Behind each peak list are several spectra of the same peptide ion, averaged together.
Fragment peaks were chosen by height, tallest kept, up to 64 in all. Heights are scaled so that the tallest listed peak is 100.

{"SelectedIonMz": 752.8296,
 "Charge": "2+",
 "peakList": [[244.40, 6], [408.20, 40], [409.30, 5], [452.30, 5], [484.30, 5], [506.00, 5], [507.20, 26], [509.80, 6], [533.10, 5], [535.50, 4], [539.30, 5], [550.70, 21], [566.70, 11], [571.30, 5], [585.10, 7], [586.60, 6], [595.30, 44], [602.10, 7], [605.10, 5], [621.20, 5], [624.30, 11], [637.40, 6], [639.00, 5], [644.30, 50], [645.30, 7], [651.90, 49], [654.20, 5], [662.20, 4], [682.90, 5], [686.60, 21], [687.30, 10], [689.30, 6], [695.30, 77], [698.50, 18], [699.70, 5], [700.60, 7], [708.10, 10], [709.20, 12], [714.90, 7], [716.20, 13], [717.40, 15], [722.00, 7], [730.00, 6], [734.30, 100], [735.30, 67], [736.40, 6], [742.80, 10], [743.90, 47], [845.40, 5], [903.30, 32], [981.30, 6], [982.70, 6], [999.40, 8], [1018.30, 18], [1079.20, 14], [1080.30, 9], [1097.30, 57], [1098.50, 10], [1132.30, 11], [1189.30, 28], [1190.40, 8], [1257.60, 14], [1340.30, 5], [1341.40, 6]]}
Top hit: DSLGNDC(cam)VHVC(cam)TK
Match confidence: 99%
Elemental formula: C59H97N19O23S2
Calculated mass: 1503.6446 Da
Explained intensity: 56%
Matched peaks:
- y_3, 408.20
- y_3 isotope, 409.30
- y_7 2+, 452.30
- y_4, 507.20
- y_8 2+, 509.80
- y_9 2+, 566.70
- b_6-NH3, 585.10
- y_10 2+, 595.30
- b_6, 602.10
- y_5, 644.30
- y_5 isotope, 645.30
- y_11 2+, 651.90
- y_12 2+, 695.30
- prec-H2O 2+, 743.90
- y_7, 903.30
- b_9-NH3, 981.30
- y_8, 1018.30
- b_10-H2O, 1079.20
- b_10, 1097.30
- b_10 isotope, 1098.50
- y_9, 1132.30
- y_10, 1189.30
- y_10 isotope, 1190.40
- b_11, 1257.60
- b_12-H2O, 1340.30
- b_12-NH3, 1341.40

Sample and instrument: Sample source (organism): Schizosaccharomyces pombe. Spectra were acquired by CID fragmentation. Fragment masses are of low resolution, good to about 0.5 m/z.